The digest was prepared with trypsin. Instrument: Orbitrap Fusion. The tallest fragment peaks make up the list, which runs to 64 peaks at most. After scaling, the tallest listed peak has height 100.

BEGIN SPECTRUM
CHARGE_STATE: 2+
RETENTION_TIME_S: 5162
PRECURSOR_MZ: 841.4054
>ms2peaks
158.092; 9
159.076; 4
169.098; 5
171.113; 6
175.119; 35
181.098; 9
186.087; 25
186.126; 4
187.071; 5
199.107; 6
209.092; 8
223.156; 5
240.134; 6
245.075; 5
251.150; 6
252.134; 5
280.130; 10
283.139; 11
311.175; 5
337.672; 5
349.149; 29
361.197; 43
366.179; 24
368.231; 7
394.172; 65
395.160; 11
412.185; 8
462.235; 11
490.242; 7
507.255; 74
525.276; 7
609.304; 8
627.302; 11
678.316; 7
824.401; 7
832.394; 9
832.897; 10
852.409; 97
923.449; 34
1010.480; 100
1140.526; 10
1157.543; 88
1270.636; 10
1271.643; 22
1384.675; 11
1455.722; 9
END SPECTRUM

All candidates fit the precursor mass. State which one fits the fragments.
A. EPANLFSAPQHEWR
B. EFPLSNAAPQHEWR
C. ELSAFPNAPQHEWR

The answer is A.

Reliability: high, 99%
Matched peaks: 158.09 is y1-NH3, 159.08 is internal SA, 169.10 is internal PA, 175.12 is y1, 186.09 is internal AN, 199.11 is a2, 209.09 is b2-H2O, 280.13 is b3-H2O, 283.14 is internal PAN, 361.20 is y2, 394.17 is b4-H2O, 395.16 is b4-NH3, 412.19 is b4, 462.24 is y7++, 490.24 is y3, 507.26 is b5-H2O, 525.28 is b5, 627.30 is y4, 832.39 is parent-H2O++, 832.90 is parent-NH3++, 852.41 is y6, 923.45 is y7, 1010.48 is y8, 1140.53 is y9-NH3, 1157.54 is y9, 1270.64 is y10, 1384.68 is y11, 1455.72 is y12